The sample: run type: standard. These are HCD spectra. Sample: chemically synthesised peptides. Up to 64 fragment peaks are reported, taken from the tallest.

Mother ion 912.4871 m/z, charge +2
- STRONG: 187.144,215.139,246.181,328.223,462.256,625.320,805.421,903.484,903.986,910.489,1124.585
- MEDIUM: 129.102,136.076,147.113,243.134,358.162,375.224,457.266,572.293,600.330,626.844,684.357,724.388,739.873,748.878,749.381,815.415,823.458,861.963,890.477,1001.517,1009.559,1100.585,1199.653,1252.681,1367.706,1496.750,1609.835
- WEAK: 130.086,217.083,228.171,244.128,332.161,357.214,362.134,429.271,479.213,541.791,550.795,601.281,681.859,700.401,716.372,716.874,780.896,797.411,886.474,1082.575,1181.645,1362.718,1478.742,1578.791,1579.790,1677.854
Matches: {"TLLEDKDVSVVYSEVK": "99%"}
PTMs: none | Calculated monoisotopic mass: 1822.9564 Da | Share of listed intensity explained: 97% | Bonds covered: 15 of 15 | Order taken from the database: none
Fragment assignments: y(1)-H2O 129.102, y(1)-NH3 130.086, imm. Y 136.076, y(1) 147.113, a(2) 187.144, b(2) 215.139, SE internal 217.083, y(2)-H2O 228.171, LE internal 243.134, DK internal 244.128, y(2) 246.181, b(3) 328.223, y(3)-H2O 357.214, LED internal 358.162, y(3) 375.224, a(4) 429.271, b(4) 457.266, y(4) 462.256, VYSE internal 479.213, b(10)-H2O^2 541.791, b(10)^2 550.795, b(5) 572.293, b(11)^2 600.330, y(5) 625.320, y(11)^2 626.844, b(12)^2 681.859, y(12)^2 684.357, b(13)-H2O^2 716.372, b(13)-H2O^2 isotope 716.874, y(6) 724.388, y(13)-H2O^2 739.873, y(13)^2 748.878, y(13)^2 isotope 749.381, b(14)-H2O^2 780.896, b(7)-H2O 797.411, y(14)^2 805.421, b(7) 815.415, y(7) 823.458, y(15)^2 861.963, precursor-H2O^2 903.484, precursor-H2O^2 isotope 903.986, y(8) 910.489, b(9) 1001.517, y(9) 1009.559, b(10)-H2O 1082.575, b(10) 1100.585, y(10) 1124.585, b(11)-H2O 1181.645, b(11) 1199.653, y(11) 1252.681, b(12) 1362.718, y(12) 1367.706, y(13)-H2O 1478.742, y(13) 1496.750, b(14) 1578.791, b(14) isotope 1579.790, y(14) 1609.835, b(15) 1677.854